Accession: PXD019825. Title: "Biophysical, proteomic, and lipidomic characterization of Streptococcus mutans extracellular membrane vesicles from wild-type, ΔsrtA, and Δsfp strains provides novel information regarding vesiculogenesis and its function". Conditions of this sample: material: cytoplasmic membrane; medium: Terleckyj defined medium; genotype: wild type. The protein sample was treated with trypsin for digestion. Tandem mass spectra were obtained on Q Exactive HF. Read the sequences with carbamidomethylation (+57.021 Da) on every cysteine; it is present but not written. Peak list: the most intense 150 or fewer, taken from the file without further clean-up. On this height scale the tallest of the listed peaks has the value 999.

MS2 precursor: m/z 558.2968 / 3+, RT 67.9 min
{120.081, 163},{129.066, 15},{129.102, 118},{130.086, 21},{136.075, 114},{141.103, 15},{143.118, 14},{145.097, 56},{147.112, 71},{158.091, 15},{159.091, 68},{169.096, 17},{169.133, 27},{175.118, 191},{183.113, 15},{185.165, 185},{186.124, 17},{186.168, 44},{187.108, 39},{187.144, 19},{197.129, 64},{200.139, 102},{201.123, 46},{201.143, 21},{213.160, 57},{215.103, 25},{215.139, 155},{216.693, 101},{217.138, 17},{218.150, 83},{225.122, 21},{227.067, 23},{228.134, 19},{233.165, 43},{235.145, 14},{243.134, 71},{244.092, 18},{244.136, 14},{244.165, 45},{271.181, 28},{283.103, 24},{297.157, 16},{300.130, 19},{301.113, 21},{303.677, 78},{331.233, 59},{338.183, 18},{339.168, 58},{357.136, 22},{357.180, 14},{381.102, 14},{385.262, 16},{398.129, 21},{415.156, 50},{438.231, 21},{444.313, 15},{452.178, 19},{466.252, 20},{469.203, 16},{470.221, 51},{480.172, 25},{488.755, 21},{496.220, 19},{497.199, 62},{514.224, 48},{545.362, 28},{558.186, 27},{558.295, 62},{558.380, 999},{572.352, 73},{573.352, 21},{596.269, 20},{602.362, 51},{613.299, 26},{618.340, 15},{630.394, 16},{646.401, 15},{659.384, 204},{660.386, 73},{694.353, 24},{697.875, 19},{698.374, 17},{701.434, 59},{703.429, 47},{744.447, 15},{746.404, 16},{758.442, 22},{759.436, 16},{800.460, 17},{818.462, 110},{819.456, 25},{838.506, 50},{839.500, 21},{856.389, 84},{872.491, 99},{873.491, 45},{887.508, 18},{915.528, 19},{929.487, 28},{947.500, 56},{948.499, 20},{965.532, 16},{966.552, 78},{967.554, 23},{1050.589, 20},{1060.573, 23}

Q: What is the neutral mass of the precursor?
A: 1671.869 Da; that is (m/z − 1.00728) times 3.

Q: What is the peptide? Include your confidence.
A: NGQDVVLEDGTTIIAK - 99%

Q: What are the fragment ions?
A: y1 at 147.112, y2 at 218.150, y3 at 331.233, y4 at 444.313, y5 at 545.362, y6 at 646.401, y7 at 703.429, y8 at 818.462, y9 at 947.500, y10 at 1060.573, b3 at 300.130, b4 at 415.156, b5 at 514.224, b6 at 613.299, y1-H2O at 129.102, y1-NH3 at 130.086, y2-H2O at 200.139, y2-NH3 at 201.123, y8-H2O at 800.460, y9-H2O at 929.487, b3-NH3 at 283.103, b4-NH3 at 398.129, b5-H2O at 496.220, b5-NH3 at 497.199, b6-NH3 at 596.269, precursor+++ at 558.295, internal-GQD at 301.113, y2-H2O 13C at 201.143, y9 13C at 948.499

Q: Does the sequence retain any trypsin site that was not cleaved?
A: No missed sites.

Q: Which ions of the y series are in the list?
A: y1, y2, y3, y4, y5, y6, y7, y8, y9 and y10.

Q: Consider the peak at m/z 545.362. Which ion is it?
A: What appears at m/z 545.362 is y5, namely the last 5 residues (TIIAK), charge 1+.

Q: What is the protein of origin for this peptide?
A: Ribonuclease Z (rnz, Q8DT90), residues 184 to 199.